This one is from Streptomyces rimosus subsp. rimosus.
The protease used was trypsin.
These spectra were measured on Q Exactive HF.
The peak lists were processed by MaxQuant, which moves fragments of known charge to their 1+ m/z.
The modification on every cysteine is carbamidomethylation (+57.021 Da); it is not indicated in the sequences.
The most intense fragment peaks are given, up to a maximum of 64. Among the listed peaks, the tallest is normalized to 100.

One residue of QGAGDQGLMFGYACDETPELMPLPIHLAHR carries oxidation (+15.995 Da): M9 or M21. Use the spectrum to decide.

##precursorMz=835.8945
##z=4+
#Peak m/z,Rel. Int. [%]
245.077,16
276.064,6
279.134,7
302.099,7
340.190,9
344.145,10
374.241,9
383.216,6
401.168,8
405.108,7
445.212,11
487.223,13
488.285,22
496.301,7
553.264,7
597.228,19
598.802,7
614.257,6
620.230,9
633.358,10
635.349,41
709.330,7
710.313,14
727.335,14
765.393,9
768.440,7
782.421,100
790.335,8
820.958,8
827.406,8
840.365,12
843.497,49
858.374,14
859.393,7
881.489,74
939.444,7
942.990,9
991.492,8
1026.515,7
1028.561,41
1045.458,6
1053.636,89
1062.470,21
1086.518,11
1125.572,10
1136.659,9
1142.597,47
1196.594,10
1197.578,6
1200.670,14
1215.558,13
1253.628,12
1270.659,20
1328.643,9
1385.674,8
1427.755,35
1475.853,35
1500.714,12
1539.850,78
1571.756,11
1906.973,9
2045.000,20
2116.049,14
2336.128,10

site: M21 | peptide: QGAGDQGLMFGYACDETPELM(ox)PLPIHLAHR. What is seen for b11 at 1062.470, y13 at 1539.850 and y17 at 2045.000 fits M21 and does not fit M9.

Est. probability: 99%
Fragment assignments: 383.216: y3, 496.301: y4, 633.358: y5, 843.497: y7, 1053.636: y9, 1200.670: y10, 1539.850: y13, 820.958: y14++, 942.990: y16++, 2045.000: y17, 2116.049: y18, 2336.128: y20, 614.257: b7, 727.335: b8, 858.374: b9, 1062.470: b11, 1475.853: y13-CH4SO, 597.228: b7-NH3, 709.330: b8-H2O, 710.313: b8-NH3, 840.365: b9-H2O, 340.190: int PEL, 405.108: int CDE, 487.223: int PELM(ox)